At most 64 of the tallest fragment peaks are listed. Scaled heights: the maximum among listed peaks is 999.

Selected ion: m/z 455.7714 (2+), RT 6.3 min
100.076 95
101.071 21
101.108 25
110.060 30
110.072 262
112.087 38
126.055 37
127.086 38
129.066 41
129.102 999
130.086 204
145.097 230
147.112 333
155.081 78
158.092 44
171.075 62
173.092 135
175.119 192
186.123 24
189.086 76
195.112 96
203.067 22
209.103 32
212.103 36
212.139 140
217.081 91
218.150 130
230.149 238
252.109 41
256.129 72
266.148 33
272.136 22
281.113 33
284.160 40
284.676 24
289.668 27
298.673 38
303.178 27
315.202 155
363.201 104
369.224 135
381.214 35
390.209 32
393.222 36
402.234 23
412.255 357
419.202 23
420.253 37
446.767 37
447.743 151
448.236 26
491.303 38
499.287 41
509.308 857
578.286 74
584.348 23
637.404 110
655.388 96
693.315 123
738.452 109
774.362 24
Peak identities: 101.108 immonium K; 129.102 y1-H2O; 130.086 y1-NH3; 145.097 a2; 147.112 y1; 155.081 b2-H2O; 173.092 b2; 195.112 int PP; 212.139 int TK-H2O; 218.150 y2; 230.149 int TK; 256.129 b3-H2O; 266.148 int PPA; 289.668 b6-H2O 2+; 298.673 b6 2+; 315.202 y3; 363.201 int PPPA; 402.234 b4; 412.255 y4; 420.253 y8 2+; 446.767 precursor-H2O 2+; 499.287 b5; 509.308 y5; 637.404 y6; 738.452 y7
Peptide candidates:
* ATTKPPPAK - 0.99
Chemical formula: C41H71N11O12
Theoretical neutral mass: 909.5284 Da
Share of listed intensity explained: 68%
Bond coverage: 8 of 8
Neutral mass: 909.528 Da

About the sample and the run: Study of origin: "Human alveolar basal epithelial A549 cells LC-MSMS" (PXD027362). The sample material stems from Homo sapiens. Sample details: strain: A549; material: cell lysate. enzyme=trypsin. Acquisition details: instrument Q Exactive HF, fragmentation HCD.